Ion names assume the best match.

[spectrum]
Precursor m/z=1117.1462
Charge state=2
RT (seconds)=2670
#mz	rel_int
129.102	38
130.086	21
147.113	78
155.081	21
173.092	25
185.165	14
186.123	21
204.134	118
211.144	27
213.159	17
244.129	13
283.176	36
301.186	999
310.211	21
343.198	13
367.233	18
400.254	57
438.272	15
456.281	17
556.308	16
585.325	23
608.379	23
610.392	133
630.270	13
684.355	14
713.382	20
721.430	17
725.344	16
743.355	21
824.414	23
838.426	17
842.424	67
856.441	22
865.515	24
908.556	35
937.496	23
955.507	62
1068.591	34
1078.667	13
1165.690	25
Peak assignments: 129.102 -> y1-H2O | 130.086 -> y1-NH3 | 147.113 -> y1 | 155.081 -> internal PG | 173.092 -> internal TA | 185.165 -> a2 | 186.123 -> y2-H2O | 204.134 -> y2 | 211.144 -> internal PL | 213.159 -> b2 | 244.129 -> internal TAA | 283.176 -> y3-H2O | 301.186 -> y3 | 310.211 -> internal PLV | 343.198 -> internal VTAA | 367.233 -> b4-H2O | 400.254 -> y4 | 438.272 -> b5-H2O | 456.281 -> b5 | 585.325 -> b6 | 610.392 -> y6 | 713.382 -> b7 | 721.430 -> y7-NH3 | 824.414 -> b8-H2O | 842.424 -> b8 | 908.556 -> y9 | 937.496 -> b9-H2O | 955.507 -> b9 | 1068.591 -> b10 | 1078.667 -> y10 | 1165.690 -> y11
Best match: IVTAAEQELLSK(+42.01)GLQPLVPGK (very strong)
Modified residues: acetylation on K12
Elemental formula: C101H173N25O31
Precursor error: +2.2 ppm
Explained intensity: 93%
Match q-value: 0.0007
Protein match: Pyruvate kinase (pyk2, Q9L299)
Residues: 328-348
Species: Streptomyces coelicolor
Measured neutral mass: 2232.278 Da
Order taken from the database: I1-V2, T3-A5, G13-Q15, P16-L17

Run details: This sample is of Streptomyces coelicolor origin. Sample details: strain: M145; material: mycelium cells; medium: TSB with 50 mM glucose; time: log phase, 2 days. Proteolysis: trypsin. These are HCD spectra acquired on Q Exactive HF-X.